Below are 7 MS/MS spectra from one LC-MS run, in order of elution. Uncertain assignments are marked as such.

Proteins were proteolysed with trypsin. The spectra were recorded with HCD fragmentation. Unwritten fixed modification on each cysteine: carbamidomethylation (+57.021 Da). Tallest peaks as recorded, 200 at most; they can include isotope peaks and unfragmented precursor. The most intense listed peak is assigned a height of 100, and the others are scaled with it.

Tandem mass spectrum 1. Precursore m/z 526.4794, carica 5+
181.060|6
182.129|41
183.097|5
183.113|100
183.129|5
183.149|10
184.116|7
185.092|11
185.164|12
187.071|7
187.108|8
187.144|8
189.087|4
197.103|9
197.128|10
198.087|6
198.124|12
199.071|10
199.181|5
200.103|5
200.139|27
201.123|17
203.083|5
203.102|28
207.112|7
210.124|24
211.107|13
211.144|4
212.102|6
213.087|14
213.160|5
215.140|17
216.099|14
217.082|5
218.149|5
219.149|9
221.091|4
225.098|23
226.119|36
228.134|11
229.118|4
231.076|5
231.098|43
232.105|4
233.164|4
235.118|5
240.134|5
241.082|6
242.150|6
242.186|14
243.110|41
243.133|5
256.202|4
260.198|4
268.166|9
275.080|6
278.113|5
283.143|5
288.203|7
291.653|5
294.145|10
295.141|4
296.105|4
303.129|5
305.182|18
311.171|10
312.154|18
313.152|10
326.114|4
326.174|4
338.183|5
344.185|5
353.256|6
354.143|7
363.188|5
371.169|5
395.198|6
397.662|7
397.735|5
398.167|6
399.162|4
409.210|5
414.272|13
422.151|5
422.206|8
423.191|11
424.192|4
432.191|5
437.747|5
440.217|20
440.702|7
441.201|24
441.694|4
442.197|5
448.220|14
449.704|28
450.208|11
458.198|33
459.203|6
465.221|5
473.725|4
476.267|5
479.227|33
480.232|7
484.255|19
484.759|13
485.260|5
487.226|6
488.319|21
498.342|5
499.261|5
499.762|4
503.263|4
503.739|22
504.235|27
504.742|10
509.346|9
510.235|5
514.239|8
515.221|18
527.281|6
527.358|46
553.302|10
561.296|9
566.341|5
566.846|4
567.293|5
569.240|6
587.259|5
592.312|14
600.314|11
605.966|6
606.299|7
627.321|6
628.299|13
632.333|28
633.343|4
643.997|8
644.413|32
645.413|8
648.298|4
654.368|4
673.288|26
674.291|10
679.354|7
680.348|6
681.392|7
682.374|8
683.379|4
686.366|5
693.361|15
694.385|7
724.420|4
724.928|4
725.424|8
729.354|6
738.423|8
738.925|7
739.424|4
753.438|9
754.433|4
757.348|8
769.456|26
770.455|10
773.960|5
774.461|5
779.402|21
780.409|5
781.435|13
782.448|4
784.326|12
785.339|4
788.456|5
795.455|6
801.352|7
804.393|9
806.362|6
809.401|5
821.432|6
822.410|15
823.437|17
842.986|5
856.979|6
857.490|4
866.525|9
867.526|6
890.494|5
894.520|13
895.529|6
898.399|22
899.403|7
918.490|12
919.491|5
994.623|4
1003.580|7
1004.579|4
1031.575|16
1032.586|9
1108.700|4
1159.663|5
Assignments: y2 +SH (243.110), y3 +Q (371.169), y4 +S (458.198), y6 +SQ (673.288), y7 +Q (801.352), y8 +P (898.399), y8++ (449.704), y14++ (779.402), y17+++ +SGN (605.966), y19+++ +KL (686.366), b2 +QV (228.134), y2-H2O (225.098), y3-NH3 (354.143), y4-NH3++ (221.091), y7-NH3 (784.326), y8-H2O++ (440.702), b2-H2O (210.124), b2-NH3 (211.107), b3-H2O (311.171), b3-NH3 (312.154), b4-H2O (440.217), b4-NH3 (441.201), b5-H2O (553.302), b6-H2O (681.392), b6-NH3 (682.374), b7-NH3 (795.455), b14-H2O++ (738.423), b16-NH3++ (856.979), a2 (200.139), int. GPL (268.166), int. PQS-H2O (295.141), int. SQS (303.129), int. PQS (313.152), int. HPQS (450.208), y4 isotope (459.203), y17+++ isotope (606.299), y6 isotope (674.291), b6-NH3 isotope (683.379), b14-H2O++ isotope (738.925), b14-H2O++ 2nd isotope (739.424), y8 isotope (899.403)
Peptide matches:
1) QVTELKLSGNRGPLVHPQSQSQSH isolated at M+1 (probable)

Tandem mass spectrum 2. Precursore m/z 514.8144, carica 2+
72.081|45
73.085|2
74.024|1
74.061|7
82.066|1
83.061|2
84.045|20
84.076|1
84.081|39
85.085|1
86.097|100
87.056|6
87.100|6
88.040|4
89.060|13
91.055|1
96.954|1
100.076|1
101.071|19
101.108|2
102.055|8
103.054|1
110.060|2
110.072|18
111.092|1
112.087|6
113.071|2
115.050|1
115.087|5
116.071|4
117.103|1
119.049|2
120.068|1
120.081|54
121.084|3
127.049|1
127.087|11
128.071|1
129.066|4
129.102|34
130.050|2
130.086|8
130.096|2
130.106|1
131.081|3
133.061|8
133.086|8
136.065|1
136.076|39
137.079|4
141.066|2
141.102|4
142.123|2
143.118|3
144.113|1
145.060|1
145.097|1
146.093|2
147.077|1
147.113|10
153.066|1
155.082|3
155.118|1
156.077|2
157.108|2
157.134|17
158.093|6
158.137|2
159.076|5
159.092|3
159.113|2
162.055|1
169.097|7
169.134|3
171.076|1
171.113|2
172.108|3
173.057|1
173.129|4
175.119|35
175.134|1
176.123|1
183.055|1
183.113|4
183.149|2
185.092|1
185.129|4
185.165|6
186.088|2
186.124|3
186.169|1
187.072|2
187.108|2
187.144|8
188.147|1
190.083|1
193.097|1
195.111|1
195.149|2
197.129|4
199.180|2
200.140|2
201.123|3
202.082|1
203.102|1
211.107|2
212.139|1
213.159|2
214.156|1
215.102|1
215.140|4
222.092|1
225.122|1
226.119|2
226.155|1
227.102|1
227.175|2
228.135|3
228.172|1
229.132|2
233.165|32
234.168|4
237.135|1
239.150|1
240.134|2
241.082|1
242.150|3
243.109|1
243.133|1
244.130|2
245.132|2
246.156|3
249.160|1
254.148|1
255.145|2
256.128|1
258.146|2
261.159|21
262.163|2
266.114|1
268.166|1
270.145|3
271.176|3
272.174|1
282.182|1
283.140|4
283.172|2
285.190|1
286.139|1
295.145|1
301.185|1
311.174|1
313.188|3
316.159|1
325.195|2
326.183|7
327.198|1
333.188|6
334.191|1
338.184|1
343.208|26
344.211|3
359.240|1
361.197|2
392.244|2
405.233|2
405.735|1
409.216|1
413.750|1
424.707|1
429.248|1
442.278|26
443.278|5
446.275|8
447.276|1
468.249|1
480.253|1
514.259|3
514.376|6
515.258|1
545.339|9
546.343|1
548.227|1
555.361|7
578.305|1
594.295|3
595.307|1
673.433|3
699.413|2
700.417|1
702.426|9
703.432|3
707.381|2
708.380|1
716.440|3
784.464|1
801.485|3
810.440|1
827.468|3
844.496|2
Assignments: y1 +R (175.119), y2 +A (246.156), y3 +S (333.188), y4 +L (446.275), y5 +V (545.339), y6 +K[Carbamyl] (716.440), y7 +Q (844.496), b2 +AL (185.129), b3 +Q (313.188), b7++ (392.244), y1-H2O (157.108), y1-NH3 (158.093), y2-NH3 (229.132), y3-NH3 (316.159), y4-NH3 (429.248), y6-NH3 (699.413), y7-NH3 (827.468), y7-H2O++ (413.750), b5-H2O++ (283.172), a2 (157.134), a3 (285.190), imm. V (72.081), imm. Q-NH3 (84.045), imm. L/I (86.097), imm. Q (101.071), imm. R-NH3 (112.087), imm. V isotope (73.085), imm. L/I isotope (87.100), a2 isotope (158.137), y1 isotope (176.123), y3 isotope (334.191), y4 isotope (447.276), y5 isotope (546.343), y6-NH3 isotope (700.417)
Peptide matches:
1) ALQK[Carbamyl]VLSAR (favoured)

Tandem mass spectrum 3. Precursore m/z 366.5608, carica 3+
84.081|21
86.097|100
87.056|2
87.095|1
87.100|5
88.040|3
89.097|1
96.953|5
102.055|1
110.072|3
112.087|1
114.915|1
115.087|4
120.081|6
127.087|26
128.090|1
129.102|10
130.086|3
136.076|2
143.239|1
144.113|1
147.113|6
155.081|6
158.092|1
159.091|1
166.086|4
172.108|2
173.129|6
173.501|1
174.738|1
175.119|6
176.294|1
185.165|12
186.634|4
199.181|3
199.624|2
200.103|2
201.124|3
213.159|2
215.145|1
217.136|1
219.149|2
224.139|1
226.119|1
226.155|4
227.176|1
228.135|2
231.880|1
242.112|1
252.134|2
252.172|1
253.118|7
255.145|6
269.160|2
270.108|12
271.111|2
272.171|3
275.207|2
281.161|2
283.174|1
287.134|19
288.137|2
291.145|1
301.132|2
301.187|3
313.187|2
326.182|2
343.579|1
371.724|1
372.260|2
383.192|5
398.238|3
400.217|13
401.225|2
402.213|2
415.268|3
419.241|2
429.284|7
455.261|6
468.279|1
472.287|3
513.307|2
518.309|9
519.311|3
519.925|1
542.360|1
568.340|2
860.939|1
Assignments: y1 +R (175.119), y4 +SPL (472.287), b3 +[Carbamyl]-AAT (287.134), b4 +L (400.217), b5 +L (513.307), y4-NH3 (455.261), y4-NH3++ (228.135), y5-NH3 (568.340), a1 (87.056), a2 (158.092), imm. L/I (86.097), imm. R-NH3 (112.087), imm. L/I isotope (87.100), b3 isotope (288.137), b4 isotope (401.225)
Peptide matches:
1) [Carbamyl]-AATLLLSPLR (probable)
Error: +0.1 ppm

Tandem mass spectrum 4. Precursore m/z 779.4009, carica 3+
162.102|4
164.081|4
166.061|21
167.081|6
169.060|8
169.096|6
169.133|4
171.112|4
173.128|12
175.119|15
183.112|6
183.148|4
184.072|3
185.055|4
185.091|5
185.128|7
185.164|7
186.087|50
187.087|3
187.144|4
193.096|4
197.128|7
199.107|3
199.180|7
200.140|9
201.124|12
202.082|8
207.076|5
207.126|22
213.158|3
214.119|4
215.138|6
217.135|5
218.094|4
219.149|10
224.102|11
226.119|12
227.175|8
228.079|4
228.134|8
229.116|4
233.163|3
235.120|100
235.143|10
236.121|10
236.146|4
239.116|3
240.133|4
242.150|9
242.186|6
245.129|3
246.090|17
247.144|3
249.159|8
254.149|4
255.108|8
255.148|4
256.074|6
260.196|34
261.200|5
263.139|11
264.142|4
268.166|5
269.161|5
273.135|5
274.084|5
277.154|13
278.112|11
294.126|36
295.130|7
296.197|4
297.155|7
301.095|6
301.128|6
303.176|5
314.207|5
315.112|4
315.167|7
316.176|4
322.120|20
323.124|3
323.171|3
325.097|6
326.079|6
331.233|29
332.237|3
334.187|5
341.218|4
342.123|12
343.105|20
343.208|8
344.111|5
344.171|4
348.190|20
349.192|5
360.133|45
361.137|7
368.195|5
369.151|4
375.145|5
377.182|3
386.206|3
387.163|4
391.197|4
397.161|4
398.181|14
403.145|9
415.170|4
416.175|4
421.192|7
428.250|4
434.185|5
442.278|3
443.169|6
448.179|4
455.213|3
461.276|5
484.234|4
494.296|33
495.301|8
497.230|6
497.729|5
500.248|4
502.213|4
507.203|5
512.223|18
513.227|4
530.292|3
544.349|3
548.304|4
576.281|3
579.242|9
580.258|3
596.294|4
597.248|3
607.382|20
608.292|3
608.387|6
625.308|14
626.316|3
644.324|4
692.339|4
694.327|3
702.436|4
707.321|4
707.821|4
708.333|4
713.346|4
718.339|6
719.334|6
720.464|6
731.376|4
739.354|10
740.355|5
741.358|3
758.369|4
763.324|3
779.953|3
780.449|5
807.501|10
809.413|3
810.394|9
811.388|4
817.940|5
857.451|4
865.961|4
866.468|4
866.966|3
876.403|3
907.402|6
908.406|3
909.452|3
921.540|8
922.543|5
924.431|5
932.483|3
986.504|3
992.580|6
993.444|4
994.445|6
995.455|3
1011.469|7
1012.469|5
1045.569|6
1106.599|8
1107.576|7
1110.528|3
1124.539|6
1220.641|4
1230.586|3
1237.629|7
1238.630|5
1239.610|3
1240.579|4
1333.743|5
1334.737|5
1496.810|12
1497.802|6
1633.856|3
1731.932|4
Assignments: y2 +LK (260.196), y3 +A (331.233), y4 +Y (494.296), y5 +I (607.382), y6 +I (720.464), y7 +S (807.501), y8 +N (921.540), y8++ (461.276), y9 +A (992.580), y12 +NLN (1333.743), y13 +Y (1496.810), y14 +H (1633.856), y15++ +P (865.961), b3 +[Carbamyl]-NAM (360.133), b4 +F (507.203), b10 (1230.586), b12++ +NA (708.333), y2-H2O (242.186), y3-NH3 (314.207), y15-NH3++ (857.451), b3-H2O (342.123), b3-NH3 (343.105), int. NSI-H2O (297.155), int. NSI (315.167), int. VPH (334.187), int. IYA (348.190), int. ANSI (386.206), int. NANS (387.163), int. YNL (391.197), int. PHY (398.181), int. HYN (415.170), int. NSII (428.250), int. PHYN (512.223), int. PHYNL (625.308), int. PHYNLN (739.354), y2 isotope (261.200), y3 isotope (332.237), b3-NH3 isotope (344.111), int. IYA isotope (349.192), b3 isotope (361.137), y4 isotope (495.301), int. PHYN isotope (513.227), y5 isotope (608.387), int. PHYNL isotope (626.316), int. PHYNLN isotope (740.355), int. PHYNLN 2nd isotope (741.358), y15++ isotope (866.468), y15++ 2nd isotope (866.966), y8 isotope (922.543), y12 isotope (1334.737), y13 isotope (1497.802)
Peptide matches:
1) [Carbamyl]-NAMFVPHYNLNANSIIYALK (outside chance)
2) [Carbamyl]-NAMFVPHYNLNANSILYALK (outside chance)
I/L variants: identical fragment masses.

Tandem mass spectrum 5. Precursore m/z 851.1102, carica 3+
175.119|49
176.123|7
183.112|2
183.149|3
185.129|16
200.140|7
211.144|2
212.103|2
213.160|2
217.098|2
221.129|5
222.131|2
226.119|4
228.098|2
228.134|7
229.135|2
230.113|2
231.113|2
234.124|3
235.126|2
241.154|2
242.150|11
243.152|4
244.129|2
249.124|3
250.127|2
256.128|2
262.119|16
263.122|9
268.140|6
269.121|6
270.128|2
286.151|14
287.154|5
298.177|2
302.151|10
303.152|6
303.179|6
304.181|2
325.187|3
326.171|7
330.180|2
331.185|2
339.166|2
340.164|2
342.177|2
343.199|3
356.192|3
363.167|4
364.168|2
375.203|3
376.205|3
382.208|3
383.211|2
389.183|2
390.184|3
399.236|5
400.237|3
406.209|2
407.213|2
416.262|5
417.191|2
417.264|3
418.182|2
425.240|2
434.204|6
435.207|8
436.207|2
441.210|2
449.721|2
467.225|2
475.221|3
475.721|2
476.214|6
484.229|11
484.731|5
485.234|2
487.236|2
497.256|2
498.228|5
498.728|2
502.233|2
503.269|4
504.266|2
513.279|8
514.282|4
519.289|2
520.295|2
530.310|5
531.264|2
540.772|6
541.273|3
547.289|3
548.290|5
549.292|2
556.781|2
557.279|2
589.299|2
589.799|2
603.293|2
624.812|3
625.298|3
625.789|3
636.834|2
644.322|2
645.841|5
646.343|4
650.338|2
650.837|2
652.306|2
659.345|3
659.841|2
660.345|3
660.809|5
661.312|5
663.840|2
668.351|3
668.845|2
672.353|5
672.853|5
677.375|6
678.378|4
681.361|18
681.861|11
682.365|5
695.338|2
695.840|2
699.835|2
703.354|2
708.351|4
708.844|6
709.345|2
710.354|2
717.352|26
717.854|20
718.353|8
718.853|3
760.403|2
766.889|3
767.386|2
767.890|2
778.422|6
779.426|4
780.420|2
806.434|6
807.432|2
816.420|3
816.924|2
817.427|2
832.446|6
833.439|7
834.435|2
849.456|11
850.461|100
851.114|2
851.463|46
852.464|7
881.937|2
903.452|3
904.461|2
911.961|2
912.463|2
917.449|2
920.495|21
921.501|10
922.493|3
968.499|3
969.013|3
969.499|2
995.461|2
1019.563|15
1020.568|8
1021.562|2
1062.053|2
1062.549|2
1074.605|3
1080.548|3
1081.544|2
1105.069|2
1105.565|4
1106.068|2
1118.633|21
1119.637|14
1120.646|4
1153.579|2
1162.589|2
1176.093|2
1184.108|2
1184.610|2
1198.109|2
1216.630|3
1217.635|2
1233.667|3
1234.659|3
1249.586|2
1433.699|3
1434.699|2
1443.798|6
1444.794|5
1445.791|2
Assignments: no assignments
Peptide matches: unknown

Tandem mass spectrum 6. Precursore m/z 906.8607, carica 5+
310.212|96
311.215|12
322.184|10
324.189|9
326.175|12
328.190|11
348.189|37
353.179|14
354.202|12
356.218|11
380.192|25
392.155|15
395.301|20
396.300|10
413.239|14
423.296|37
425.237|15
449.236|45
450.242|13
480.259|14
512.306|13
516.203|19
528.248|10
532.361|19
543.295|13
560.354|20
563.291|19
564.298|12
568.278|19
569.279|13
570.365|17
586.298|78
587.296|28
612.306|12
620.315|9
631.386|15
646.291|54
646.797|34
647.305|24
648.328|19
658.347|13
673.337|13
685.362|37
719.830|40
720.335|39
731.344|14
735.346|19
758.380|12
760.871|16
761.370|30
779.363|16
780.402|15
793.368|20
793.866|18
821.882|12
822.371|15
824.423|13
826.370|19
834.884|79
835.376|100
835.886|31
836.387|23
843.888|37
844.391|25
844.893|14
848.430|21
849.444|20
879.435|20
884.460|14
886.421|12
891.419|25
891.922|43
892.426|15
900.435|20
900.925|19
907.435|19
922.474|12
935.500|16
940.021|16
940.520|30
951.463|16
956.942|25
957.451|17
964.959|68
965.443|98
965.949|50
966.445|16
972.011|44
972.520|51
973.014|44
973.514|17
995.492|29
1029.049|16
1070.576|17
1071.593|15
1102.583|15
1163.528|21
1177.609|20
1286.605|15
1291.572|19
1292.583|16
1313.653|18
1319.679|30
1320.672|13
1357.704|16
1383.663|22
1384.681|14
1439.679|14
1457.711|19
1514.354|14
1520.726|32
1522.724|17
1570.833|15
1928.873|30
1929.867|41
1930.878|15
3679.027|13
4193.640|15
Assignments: y4 (348.189), y5 +T (449.236), y6 +H (586.298), y7 +V (685.362), y8 +Y (848.430), y9 +F (995.492), y13 (1383.663), y14 +H (1520.726), y14++ (760.871), y18++ (972.011), b5 (516.203), b10 (1163.528), b11 +Q (1291.572), b11++ (646.291), b12++ +F (719.830), b13++ +F (793.368), b14++ +T (843.888), b15++ +L (900.435), b16 +E (1928.873), b16++ (964.959), y6-H2O (568.278), y11-CH4SO (1177.609), y11-H2O++ (612.306), y13-CH4SO (1319.679), y18-CH4SO++ (940.021), b14-H2O++ (834.884), b14-NH3++ (835.376), b15-H2O++ (891.419), b15-NH3++ (891.922), int. LPV (310.212), int. LPVL (423.296), int. PVLLH (560.354), int. PHYHL (648.328), int. LPV isotope (311.215), y5 isotope (450.242), y6-H2O isotope (569.279), y6 isotope (587.296), b11++ isotope (646.797), b12++ isotope (720.335), y14++ isotope (761.370), b13++ isotope (793.866), b14++ isotope (844.391), b14++ 2nd isotope (844.893), b15-NH3++ isotope (892.426), y18-CH4SO++ isotope (940.520), y18++ isotope (972.520), y18++ 2nd isotope (973.014), y18++ 3rd isotope (973.514), b11 isotope (1292.583), y13-CH4SO isotope (1320.672), b16 isotope (1929.867), b16 2nd isotope (1930.878)
Peptide matches:
1) DGQNTPHYHLQFFTLEPNSVFLPVLLHAAM[Oxidation]VFYVHTGSGK isolated at M+2 (probable)

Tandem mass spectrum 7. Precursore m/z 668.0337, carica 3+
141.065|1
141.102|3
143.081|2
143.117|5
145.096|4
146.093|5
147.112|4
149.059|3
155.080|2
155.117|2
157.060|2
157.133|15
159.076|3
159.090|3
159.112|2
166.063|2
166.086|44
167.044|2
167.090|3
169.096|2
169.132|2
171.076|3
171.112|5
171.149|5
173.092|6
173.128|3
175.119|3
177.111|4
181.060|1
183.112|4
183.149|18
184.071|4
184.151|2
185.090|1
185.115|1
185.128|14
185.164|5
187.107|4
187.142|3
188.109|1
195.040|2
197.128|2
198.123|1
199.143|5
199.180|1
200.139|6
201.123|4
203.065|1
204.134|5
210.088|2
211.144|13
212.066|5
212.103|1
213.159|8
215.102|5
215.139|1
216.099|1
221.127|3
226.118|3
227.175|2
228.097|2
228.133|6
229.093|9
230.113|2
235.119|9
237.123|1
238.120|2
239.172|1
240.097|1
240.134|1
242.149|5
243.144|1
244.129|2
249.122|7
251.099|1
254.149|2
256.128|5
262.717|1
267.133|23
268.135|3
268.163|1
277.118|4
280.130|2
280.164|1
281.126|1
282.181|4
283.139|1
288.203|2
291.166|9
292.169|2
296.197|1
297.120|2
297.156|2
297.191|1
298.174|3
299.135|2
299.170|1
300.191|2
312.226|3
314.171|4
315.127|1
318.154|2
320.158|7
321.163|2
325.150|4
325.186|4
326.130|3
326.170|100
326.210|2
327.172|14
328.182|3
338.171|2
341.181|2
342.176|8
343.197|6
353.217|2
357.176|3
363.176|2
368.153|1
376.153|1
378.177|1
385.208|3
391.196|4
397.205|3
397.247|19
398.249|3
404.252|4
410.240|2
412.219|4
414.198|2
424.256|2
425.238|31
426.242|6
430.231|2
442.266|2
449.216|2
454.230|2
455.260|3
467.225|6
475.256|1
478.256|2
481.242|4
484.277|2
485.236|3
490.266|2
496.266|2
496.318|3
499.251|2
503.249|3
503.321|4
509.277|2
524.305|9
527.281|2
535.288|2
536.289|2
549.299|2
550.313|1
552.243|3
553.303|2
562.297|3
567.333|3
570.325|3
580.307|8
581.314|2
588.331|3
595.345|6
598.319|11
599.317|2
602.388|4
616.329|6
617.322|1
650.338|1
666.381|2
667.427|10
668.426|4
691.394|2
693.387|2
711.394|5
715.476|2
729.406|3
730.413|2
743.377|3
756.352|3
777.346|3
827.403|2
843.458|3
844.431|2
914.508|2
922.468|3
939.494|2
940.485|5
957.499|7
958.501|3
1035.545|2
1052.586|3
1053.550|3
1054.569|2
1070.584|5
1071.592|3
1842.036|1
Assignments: y1 +F (166.086), y2 +T (267.133), y3 +A (338.171), b2 +LA (185.128), b3 +G (242.149), b4 +T (343.197), b5 +S (430.231), b7 +SV (616.329), b8 +I (729.406), b9 +N (843.458), b10 +N (957.499), b11 +L (1070.584), y2-H2O (249.122), y3-H2O (320.158), y4-H2O (391.196), y5-H2O (490.266), b4-H2O (325.186), b5-H2O (412.219), b6-H2O (499.251), b7-H2O (598.319), b10-H2O (939.494), b11-NH3 (1053.550), a2 (157.133), a7 (588.331), int. AGT-H2O (212.103), int. AAT-H2O (226.118), int. AGT (230.113), int. AAT (244.129), int. SVI-H2O (282.181), int. SVI (300.191), int. DVV (314.171), int. PLD (326.170), int. INN (342.176), int. DVVA (385.208), int. PLDV (425.238), int. INNL (455.260), int. PLDVV (524.305), int. PLDVVA (595.345), y1 isotope (167.090), y2 isotope (268.135), y3-H2O isotope (321.163), int. PLD isotope (327.172), int. PLDV isotope (426.242), b7-H2O isotope (599.317), b8 isotope (730.413), b10 isotope (958.501), b11 isotope (1071.592)
Peptide matches:
1) LAGTSSVINNLPLDVVAATF (secure)
Error: +0.5 ppm
Cleavage: one end was not made by the enzyme